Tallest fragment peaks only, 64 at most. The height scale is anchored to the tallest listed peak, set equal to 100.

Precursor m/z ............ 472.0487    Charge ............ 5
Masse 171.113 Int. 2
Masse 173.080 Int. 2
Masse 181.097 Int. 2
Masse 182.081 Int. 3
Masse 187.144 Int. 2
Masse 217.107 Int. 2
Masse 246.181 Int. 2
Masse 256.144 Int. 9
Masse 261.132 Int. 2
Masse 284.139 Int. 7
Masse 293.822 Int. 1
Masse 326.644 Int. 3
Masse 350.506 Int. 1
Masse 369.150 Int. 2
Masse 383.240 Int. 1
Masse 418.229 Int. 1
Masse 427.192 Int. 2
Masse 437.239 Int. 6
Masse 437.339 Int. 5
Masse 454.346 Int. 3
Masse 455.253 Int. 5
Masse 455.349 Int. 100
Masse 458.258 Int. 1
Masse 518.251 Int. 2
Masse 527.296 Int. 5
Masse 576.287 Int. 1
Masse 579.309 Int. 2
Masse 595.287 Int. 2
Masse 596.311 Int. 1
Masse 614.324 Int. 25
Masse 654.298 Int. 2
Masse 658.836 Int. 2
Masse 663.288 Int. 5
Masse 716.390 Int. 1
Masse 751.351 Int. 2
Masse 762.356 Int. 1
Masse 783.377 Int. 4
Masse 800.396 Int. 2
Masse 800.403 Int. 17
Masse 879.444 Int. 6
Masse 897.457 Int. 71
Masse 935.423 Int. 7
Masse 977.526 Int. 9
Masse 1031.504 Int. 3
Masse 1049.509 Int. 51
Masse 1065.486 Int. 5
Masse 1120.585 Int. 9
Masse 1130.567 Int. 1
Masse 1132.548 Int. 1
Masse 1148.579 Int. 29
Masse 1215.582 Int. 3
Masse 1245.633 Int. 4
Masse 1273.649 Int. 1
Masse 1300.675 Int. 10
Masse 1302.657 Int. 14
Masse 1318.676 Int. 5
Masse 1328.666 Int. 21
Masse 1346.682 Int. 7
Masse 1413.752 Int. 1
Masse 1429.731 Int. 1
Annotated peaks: 171.11 (b2), 246.18 (y2), 256.14 (PW-CO internal), 284.14 (PW internal), 369.15 (SGSH internal), 383.24 (y3), 458.26 (b5), 527.30 (y5), 596.31 (y6-H2O), 614.32 (y6), 783.38 (y7-NH3), 800.40 (y7), 879.44 (y8-H2O), 897.46 (y8), 1031.50 (b11-H2O), 1049.51 (b11), 1130.57 (b12-H2O), 1148.58 (b12), 1245.63 (b13), 1328.67 (b14-H2O), 1346.68 (b14)
Ranked matches:
1. IGSSLIAQAADVPTLPWSGSHVK plus a sodium ion in place of a proton (+21.982 Da), site not determined [0.90]

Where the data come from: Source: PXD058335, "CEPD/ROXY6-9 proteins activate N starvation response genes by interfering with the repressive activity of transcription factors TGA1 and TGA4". The origin of the sample is Arabidopsis thaliana. Recorded for this sample: strain: Col-0; material: root; treatment: biotin 150 µM, 1 h; extract: streptavidin pull-down of biotinylated proteins. Proteins were cut into peptides with trypsin. Data acquired on Q Exactive HF. The peak lists were processed by MaxQuant, which moves fragments of known charge to their 1+ m/z.